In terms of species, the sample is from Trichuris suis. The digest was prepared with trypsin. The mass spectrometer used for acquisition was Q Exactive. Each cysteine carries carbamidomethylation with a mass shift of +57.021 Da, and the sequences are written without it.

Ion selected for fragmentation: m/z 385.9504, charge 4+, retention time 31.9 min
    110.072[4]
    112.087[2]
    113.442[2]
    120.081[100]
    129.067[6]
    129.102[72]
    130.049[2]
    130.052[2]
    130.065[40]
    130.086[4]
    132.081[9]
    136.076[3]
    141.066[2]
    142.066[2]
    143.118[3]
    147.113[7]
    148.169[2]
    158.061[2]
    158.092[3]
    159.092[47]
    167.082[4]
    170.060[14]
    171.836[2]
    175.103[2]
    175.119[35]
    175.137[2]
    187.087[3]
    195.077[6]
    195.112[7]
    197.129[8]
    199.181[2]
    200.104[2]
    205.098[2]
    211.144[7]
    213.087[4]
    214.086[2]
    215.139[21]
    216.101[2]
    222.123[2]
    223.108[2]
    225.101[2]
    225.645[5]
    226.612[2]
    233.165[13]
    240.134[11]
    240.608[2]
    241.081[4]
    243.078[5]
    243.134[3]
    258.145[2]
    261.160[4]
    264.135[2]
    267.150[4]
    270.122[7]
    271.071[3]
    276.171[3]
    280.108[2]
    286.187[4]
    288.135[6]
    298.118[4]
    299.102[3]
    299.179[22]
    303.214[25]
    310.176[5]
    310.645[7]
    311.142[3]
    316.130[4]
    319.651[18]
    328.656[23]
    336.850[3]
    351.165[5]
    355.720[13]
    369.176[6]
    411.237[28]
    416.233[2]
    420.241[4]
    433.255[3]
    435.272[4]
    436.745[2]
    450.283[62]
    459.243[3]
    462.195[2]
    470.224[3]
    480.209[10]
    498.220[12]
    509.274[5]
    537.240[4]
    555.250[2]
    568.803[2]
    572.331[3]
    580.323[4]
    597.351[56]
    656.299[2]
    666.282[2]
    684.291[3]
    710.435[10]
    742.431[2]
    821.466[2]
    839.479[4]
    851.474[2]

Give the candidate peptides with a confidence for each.
EEKEWELFFKR 0.99

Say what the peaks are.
[(120.08, "immonium F"), (450.28, "y3"), (597.35, "y4"), (159.09, "immonium W"), (175.12, "y1"), (411.24, "y6-H2O^2"), (303.21, "y2"), (299.18, "y4^2"), (215.14, "int EL-CO"), (233.17, "int LF-CO"), (355.72, "y5^2"), (498.22, "b4-H2O"), (240.13, "int EK-H2O"), (710.44, "y5"), (369.18, "b3-H2O"), (288.14, "int EW-CO"), (225.65, "y3^2"), (261.16, "int LF"), (420.24, "y6^2"), (298.12, "int EW-H2O"), (839.48, "y6"), (286.19, "y2-NH3"), (580.32, "y4-NH3"), (316.13, "int EW"), (241.08, "b2-H2O"), (243.13, "int EL"), (433.26, "y3-NH3"), (276.17, "int FK"), (158.09, "y1-NH3"), (821.47, "y6-H2O"), (258.15, "int EK"), (112.09, "immonium R-NH3"), (568.80, "y8-H2O^2")]

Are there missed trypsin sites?
It contains 2, located after K3 and K10.